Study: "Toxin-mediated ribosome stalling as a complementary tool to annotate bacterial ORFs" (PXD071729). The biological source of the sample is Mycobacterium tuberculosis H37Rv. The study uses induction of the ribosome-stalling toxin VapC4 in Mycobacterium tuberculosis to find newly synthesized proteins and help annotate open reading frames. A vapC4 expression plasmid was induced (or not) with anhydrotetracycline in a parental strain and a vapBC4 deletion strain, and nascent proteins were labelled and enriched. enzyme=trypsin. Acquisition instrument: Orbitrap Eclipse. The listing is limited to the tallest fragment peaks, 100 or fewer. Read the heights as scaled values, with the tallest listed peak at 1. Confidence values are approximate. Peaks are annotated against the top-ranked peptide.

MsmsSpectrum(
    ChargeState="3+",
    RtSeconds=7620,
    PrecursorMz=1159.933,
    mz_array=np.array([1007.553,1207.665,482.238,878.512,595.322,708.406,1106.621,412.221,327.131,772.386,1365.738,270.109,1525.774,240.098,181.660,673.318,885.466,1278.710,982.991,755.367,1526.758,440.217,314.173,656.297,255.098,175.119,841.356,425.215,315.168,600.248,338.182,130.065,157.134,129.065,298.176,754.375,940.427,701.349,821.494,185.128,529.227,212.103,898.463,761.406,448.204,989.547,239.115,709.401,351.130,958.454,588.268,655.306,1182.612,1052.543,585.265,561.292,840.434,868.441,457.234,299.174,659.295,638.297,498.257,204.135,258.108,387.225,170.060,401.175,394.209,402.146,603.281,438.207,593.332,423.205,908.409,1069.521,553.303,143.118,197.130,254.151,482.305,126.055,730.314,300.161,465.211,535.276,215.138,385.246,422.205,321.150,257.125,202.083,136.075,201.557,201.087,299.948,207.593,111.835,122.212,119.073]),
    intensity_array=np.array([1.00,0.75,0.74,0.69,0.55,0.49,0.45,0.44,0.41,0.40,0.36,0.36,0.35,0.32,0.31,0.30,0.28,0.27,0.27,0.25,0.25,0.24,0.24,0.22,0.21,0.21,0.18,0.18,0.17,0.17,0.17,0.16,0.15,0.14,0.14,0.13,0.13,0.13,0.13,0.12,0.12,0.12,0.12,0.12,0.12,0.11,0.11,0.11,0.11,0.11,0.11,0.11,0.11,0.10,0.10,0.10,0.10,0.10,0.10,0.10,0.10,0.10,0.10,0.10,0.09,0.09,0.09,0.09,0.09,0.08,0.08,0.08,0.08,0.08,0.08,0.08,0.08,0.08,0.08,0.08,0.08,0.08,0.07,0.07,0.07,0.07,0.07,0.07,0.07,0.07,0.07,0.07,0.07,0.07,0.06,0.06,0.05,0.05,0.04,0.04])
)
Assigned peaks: 136.08 is immonium Y, 157.13 is a2, 175.12 is y1, 185.13 is b2, 197.13 is IT-H2O internal, 201.09 is EA internal, 202.08 is NS internal, 215.14 is IT internal, 270.11 is PGD internal, 299.17 is b3, 314.17 is LAE internal, 315.17 is LNS internal, 327.13 is PGDG internal, 338.18 is y2, 385.25 is AVIT internal, 387.23 is TTLA internal, 425.22 is y3, 440.22 is PGDGI internal, 465.21 is y4-NH3, 482.24 is y4, 595.32 is y5, 600.25 is PGDGIC[Carbamidomethyl] internal, 655.31 is b7-H2O, 656.30 is b7-NH3, 673.32 is b7, 708.41 is y6, 754.38 is b8-H2O, 755.37 is b8-NH3, 772.39 is b8, 821.49 is y7, 868.44 is b9-NH3, 878.51 is y8, 885.47 is b9, 982.99 is y19 2+, 989.55 is y9-H2O, 1007.55 is y9, 1106.62 is y10, 1207.67 is y11, 1278.71 is y12, 1365.74 is y13, 1525.77 is y14
Likeliest peptide: ALNSSEAVITTLAELPGDGIC[Carbamidomethyl]SATVEGLILGSYR [0.99]
Mods: carbamidomethylation on C21 | Theoretical neutral mass: 3476.7709 Da | Share of listed intensity explained: 63% | Protein: Probable cytosol aminopeptidase (pepA, P9WHT3) | Taxon: Mycobacterium tuberculosis | Precursor neutral mass: 3476.777 Da | Order not shown by the fragments: A1-L2, S4-A7, T10-L15, P16-I20